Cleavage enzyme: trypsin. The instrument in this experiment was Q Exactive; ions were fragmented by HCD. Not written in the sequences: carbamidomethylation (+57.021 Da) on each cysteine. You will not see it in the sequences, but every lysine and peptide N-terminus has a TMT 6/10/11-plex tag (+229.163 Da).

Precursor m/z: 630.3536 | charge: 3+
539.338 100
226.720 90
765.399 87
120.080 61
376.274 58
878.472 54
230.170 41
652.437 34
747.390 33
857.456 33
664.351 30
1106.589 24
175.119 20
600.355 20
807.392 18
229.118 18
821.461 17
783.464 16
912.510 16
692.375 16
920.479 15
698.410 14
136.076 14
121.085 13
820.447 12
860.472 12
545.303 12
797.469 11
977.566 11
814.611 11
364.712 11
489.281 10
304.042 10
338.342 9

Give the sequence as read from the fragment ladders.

Precursor (3+) at m/z 630.3536: neutral mass 1888.039 Da.

y ions, from the C-terminus, starting at water plus a proton (19.018):
y1 376.274: +357.256 = K(+229.16)
y2 539.338: +163.064 = Y
y3 652.437: +113.099 = L/I
y4 783.464: +131.027 = M
y5 912.510: +129.046 = E
Mass difference, last y ion to MH+: 976.54 = a gap of unknown composition

The b ladder begins at 1.007 (a proton) and is read from the N-terminus:
b 664.351: +663.344 = a gap of unknown composition
b 765.399: +101.048 = T
b 878.472: +113.073 = L/I
b 1106.589: +228.117 = a gap (could be D + L/I, or E + V, in either order)

b 878.472 plus y 912.510 differs from the neutral mass plus two protons by 99.07 = V

So far the sequence reads [663.344]TLVEMLYK, with masses in place of the unread parts. Mass does not tell L from I, so L stands for either.

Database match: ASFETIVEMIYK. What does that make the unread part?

(tmt)-ASFE weighs 663.343, for the gap of 663.344.
Whole peptide: calculated 1888.042 Da, measured 1888.039.

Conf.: 0.99
Annotation: 120.080 [immonium F]; 121.085 [immonium F 13C]; 136.076 [immonium Y]; 229.118 [internal-VE]; 230.170 [intact tag]; 376.274 [y(1)]; 539.338 [y(2)]; 652.437 [y(3)]; 664.351 [b(4)]; 747.390 [b(5)-H2O]; 765.399 [b(5)]; 783.464 [y(4)]; 860.472 [b(6)-H2O]; 878.472 [b(6)]; 912.510 [y(5)]; 977.566 [b(7)]; 1106.589 [b(8)]